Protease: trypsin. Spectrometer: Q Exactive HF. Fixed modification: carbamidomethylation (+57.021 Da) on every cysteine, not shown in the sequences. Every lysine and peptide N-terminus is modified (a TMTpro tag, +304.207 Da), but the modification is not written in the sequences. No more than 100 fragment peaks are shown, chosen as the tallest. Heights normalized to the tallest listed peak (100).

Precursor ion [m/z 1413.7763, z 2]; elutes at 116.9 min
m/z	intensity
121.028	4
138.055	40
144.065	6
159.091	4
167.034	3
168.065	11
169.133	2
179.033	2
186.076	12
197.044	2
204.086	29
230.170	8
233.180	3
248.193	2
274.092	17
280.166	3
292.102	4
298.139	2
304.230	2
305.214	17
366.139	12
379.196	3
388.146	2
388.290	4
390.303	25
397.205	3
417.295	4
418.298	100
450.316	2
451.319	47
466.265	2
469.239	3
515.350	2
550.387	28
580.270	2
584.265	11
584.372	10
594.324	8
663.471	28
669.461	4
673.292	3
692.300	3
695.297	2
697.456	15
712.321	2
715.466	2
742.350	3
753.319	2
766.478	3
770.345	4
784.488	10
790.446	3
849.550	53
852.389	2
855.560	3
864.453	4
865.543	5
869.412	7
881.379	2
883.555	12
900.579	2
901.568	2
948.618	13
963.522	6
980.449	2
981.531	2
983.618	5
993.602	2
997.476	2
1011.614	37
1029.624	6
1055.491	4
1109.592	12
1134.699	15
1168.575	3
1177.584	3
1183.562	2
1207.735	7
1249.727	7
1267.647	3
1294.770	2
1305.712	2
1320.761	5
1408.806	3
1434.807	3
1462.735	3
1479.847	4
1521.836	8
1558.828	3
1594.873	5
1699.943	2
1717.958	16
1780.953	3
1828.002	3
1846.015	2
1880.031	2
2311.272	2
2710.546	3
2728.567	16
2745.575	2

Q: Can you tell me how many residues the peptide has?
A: Residue count: 19.

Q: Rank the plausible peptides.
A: LPS[+79.9663]LSVQPVSNADWVWLVK (high, 90%) / LPSLS[+79.9663]VQPVSNADWVWLVK (very low, 5%)
These differ only in where the modification sits.

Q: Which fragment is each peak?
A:
- y1, 451.32
- y2, 550.39
- y3, 663.47
- y4, 849.55
- y5, 948.62
- y6, 1134.70
- y7, 1249.73
- y8, 1320.76
- y9, 1434.81
- y10, 1521.84
- y12, 1717.96
- y13, 1846.02
- b1, 418.30
- b2, 515.35
- b6, 981.53
- b7, 1109.59
- b9, 1305.71
- y12-H2O, 1699.94
- y13-H2O, 1828.00
- y18-H3PO4, 2311.27
- b3-H3PO4, 584.37
- b4-H3PO4, 697.46
- b5-H3PO4, 784.49
- b5-H2O, 864.45
- b6-H3PO4, 883.56
- b6-H2O, 963.52
- b7-H3PO4, 1011.61
- b9-H3PO4, 1207.74
- b10-H3PO4, 1294.77
- b11-H3PO4, 1408.81
- b12-H3PO4, 1479.85
- b13-H3PO4, 1594.87
- b14-H3PO4, 1780.95
- b15-H3PO4, 1880.03
- a1, 390.30
- internal-SNAD, 388.15
- internal-PVSNA, 469.24
- internal-PVSNAD, 584.27
- internal-PS[+79.9663]LSVQ, 692.30
- immonium W, 159.09
- whole tag, 305.21

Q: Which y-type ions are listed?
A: y1, y2, y3, y4, y5, y6, y7, y8, y9, y10, y12 and y13.